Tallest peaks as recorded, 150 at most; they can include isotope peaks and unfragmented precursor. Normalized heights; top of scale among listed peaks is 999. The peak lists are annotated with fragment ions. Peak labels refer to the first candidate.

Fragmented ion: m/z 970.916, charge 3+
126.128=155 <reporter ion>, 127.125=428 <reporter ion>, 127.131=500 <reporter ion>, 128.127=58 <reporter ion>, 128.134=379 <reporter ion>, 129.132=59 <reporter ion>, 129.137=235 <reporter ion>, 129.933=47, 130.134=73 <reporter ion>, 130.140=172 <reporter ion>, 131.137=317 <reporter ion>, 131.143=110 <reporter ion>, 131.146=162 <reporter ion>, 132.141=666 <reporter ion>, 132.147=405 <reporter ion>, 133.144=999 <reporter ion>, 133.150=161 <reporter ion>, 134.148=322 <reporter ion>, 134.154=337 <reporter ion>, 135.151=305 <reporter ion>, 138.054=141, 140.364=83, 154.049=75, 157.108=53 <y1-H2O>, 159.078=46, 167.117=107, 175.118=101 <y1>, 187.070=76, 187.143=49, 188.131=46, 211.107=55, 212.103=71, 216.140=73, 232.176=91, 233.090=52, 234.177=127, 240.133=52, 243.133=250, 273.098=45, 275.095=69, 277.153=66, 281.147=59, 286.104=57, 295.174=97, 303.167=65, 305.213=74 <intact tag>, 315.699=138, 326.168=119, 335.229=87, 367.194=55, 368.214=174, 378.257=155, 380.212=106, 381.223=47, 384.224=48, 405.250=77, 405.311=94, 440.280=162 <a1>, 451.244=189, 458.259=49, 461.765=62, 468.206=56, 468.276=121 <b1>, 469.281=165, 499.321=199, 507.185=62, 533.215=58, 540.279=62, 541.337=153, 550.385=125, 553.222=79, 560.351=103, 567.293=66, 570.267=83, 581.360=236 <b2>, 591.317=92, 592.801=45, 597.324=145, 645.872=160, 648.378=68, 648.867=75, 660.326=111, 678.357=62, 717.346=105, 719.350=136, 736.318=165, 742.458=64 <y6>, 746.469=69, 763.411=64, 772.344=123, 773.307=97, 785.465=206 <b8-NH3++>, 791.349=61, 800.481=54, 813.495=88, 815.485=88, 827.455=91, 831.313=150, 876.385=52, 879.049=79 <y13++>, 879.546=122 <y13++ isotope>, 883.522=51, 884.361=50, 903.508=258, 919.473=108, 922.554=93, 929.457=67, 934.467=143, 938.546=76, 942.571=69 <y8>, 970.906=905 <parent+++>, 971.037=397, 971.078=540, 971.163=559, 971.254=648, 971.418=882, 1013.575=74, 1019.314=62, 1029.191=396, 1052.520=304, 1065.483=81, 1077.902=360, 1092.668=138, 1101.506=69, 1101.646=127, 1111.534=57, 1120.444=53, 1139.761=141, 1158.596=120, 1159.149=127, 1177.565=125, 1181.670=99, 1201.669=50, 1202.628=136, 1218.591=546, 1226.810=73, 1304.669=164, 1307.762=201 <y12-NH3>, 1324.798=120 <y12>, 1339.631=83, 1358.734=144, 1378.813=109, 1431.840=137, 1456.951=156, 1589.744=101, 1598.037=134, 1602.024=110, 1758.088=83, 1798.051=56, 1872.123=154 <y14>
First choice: [TMTpro]-YIFPTLDK[TMTpro]PSVVSLQNLIVR (good)
Calculated mass: 2909.7239 Da
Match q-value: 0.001

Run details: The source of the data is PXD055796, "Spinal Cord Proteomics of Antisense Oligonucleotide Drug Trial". Organism(s): Homo sapiens. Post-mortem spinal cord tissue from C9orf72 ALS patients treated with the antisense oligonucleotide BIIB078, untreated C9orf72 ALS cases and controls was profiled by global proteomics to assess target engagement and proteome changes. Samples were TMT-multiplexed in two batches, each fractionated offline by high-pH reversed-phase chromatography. Recorded for this sample: run type: fraction series; material: spinal cord tissue; extract: high-pH reversed-phase peptide fraction; fraction: 58. For digestion, trypsin was used. The mass spectrometer used was Orbitrap Astral, with HCD as the fragmentation method.